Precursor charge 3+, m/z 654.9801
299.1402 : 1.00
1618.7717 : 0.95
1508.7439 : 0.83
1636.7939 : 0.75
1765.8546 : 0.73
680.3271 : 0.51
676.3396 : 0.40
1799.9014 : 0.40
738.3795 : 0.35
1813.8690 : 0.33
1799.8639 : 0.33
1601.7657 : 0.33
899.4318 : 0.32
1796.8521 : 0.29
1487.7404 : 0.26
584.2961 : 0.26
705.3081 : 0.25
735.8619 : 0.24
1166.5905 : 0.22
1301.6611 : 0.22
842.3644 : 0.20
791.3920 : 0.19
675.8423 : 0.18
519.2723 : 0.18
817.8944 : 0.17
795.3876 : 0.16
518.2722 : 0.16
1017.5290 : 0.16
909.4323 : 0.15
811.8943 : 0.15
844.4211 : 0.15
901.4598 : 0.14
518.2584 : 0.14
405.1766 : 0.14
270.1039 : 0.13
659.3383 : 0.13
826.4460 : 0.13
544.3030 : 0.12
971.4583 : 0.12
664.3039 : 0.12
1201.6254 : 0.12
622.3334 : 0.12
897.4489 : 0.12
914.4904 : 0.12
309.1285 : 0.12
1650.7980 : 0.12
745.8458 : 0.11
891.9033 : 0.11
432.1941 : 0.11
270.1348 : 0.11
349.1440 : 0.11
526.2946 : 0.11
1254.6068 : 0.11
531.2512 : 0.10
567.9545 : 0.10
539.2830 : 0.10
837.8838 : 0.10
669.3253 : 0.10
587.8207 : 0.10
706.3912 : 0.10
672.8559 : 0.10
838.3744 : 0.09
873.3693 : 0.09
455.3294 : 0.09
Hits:
1. YYQGTPSPVKHPELTDM: firm
PTMs: none; Monoisotopic mass: 1961.9193 Da; Bonds covered: 8 of 16; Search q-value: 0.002; Protein match: Isocitrate dehydrogenase [NADP] (icd, P08200); Residues: 133-149; Protein's organism: Escherichia coli; Peptide ends: one end was not made by the enzyme; Order taken from the database: G4-T5, P6-S7, P8-K10, P12-D16
What each peak is:
299.1402,a2
309.1285,b2-H2O
669.3253,b12-H2O(2+)
675.8423,y12(2+)
705.3081,y6
842.3644,y7
1166.5905,y10
1508.7439,y14
1618.7717,y15-H2O
1636.7939,y15
1796.8521,b16-NH3
1799.8639,y16
1813.8690,b16

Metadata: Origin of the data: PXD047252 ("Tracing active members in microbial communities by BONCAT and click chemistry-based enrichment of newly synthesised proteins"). The study's record names Saccharomyces cerevisiae and Escherichia coli str. K-12 substr. W3110. The study develops a workflow to enrich newly synthesised proteins labelled by BONCAT (azidohomoalanine) using click chemistry and streptavidin affinity capture for metaproteomics. It was tested on a mixture of AHA-labelled E. coli shifted from glucose to lactose and unlabelled yeast. It was then applied to a laboratory biogas reactor community shifted from glucose to ethanol. Sample conditions: extract: newly synthesised protein eluate (amino acid-blocked streptavidin beads). The peptides result from digestion with trypsin. Measured on Bruker Daltonics timsTOF series.